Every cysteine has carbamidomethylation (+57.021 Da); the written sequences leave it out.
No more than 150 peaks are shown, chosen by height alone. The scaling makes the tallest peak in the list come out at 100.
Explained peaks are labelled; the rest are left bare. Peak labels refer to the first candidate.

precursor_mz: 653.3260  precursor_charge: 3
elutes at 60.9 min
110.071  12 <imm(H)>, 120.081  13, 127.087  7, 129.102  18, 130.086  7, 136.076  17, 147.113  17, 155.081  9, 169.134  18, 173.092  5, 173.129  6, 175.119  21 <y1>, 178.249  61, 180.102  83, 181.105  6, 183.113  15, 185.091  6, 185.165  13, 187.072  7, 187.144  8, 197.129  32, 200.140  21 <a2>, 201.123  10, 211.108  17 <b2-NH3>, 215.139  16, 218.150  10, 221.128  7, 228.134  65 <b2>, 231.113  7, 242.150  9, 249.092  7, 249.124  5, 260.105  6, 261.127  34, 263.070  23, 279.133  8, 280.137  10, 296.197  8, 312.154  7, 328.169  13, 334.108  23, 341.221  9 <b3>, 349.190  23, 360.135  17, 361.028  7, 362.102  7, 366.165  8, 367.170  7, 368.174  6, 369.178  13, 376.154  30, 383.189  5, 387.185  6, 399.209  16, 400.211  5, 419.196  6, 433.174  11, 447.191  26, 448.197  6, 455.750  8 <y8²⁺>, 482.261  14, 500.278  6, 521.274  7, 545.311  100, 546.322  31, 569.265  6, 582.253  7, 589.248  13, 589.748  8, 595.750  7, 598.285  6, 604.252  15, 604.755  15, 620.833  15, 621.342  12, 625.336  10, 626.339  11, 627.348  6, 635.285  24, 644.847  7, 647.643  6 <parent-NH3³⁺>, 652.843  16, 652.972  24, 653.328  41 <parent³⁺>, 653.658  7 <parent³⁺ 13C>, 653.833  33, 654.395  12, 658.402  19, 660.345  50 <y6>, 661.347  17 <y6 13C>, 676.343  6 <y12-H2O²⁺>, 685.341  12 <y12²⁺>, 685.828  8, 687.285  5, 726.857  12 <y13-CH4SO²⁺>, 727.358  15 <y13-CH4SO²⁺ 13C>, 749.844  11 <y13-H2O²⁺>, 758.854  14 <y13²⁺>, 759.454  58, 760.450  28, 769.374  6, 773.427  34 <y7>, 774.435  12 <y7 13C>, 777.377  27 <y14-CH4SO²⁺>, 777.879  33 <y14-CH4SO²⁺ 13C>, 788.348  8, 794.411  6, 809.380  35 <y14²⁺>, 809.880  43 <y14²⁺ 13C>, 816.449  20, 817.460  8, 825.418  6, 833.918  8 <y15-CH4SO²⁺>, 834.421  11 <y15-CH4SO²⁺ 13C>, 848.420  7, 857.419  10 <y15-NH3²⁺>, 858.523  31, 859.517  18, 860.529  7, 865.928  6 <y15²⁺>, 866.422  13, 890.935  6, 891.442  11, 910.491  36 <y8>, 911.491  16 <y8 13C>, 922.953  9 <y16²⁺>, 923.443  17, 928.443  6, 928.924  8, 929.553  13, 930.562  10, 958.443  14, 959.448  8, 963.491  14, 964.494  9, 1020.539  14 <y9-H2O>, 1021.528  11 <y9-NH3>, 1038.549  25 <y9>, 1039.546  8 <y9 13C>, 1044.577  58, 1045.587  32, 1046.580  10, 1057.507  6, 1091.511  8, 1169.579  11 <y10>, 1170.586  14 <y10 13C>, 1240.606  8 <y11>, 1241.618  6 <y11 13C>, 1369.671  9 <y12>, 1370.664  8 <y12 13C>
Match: INITM(+15.99)EAMQHLGNNTVR, 99%
PTMs: oxidation on M5
Calculated monoisotopic mass: 1956.9510 Da
Matched intensity: 31%
Another precursor seems to contribute: IM(+15.99)DAVTIPVMAK/2 at m/z 652.85, with y1 147.113, y2 218.150, b2 261.127, y3 349.190, b3 376.154, b4 447.191, y5 545.311, y6 658.402, y9 929.553, y10 1044.577

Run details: Organism(s): Moorella thermoacetica ATCC 39073. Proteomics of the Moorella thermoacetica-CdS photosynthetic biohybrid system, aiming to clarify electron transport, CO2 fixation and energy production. Experimental condition: strain: ATCC 39073. Digestion: trypsin. The spectra come from Orbitrap Fusion Lumos, and fragmentation was by HCD.